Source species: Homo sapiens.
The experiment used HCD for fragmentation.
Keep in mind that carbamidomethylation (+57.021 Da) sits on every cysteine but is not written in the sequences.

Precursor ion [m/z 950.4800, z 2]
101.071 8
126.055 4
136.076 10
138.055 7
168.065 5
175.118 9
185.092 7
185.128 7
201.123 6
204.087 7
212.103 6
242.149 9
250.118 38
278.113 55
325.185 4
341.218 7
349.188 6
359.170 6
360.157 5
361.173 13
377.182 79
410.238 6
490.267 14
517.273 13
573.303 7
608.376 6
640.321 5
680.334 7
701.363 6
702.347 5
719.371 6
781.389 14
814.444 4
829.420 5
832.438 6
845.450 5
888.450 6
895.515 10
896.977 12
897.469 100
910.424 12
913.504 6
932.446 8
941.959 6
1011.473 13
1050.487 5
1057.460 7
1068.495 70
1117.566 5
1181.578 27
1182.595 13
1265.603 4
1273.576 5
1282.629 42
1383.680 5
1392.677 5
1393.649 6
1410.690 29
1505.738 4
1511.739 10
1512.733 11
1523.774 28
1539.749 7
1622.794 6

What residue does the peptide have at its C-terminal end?
Alanine [A].

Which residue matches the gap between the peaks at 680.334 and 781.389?
A gap of 101.055 fits threonine (T), residue mass 101.048.

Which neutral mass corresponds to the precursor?
1898.945 Da, where the mass equals 2 times (m/z − 1.00728).

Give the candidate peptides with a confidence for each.
NYVLQTLGTETYRPSSA
P(correct): 0.99

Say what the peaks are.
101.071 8 Q immonium
126.055 4 ?
136.076 10 Y immonium
138.055 7 ?
168.065 5 ?
175.118 9 ?
185.092 7 internal PS
185.128 7 ?
201.123 6 ?
204.087 7 ?
212.103 6 ?
242.149 9 internal LQ
250.118 38 a2+
278.113 55 b2+
325.185 4 ?
341.218 7 internal VLQ
349.188 6 a3+
359.170 6 b3-H2O+
360.157 5 b3-NH3+
361.173 13 y4+
377.182 79 b3+
410.238 6 ?
490.267 14 b4+
517.273 13 y5+
573.303 7 ?
608.376 6 ?
640.321 5 ?
680.334 7 y6+
701.363 6 b6-H2O+
702.347 5 b6-NH3+
719.371 6 b6+
781.389 14 y7+
814.444 4 b7-H2O+
829.420 5 ?
832.438 6 ?
845.450 5 ?
888.450 6 ?
895.515 10 ?
896.977 12 ?
897.469 100 ?
910.424 12 y8+
913.504 6 ?
932.446 8 ?
941.959 6 parent-NH3++
1011.473 13 y9+
1050.487 5 y10-H2O+
1057.460 7 ?
1068.495 70 y10+
1117.566 5 ?
1181.578 27 y11+
1182.595 13 ?
1265.603 4 y12-NH3+
1273.576 5 ?
1282.629 42 y12+
1383.680 5 b12+
1392.677 5 y13-H2O+
1393.649 6 y13-NH3+
1410.690 29 y13+
1505.738 4 ?
1511.739 10 ?
1512.733 11 ?
1523.774 28 y14+
1539.749 7 ?
1622.794 6 ?

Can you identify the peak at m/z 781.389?
It is y7+ at m/z 781.389: the last 7 residues (TYRPSSA), charge 1+.

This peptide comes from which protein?
Importin subunit beta-1 (KPNB1, Q14974), residues 93 to 109.

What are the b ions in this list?
b2, b3, b4, b6 and b12.

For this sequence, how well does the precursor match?
Error +4.2 ppm vs. calculated m/z 950.4760.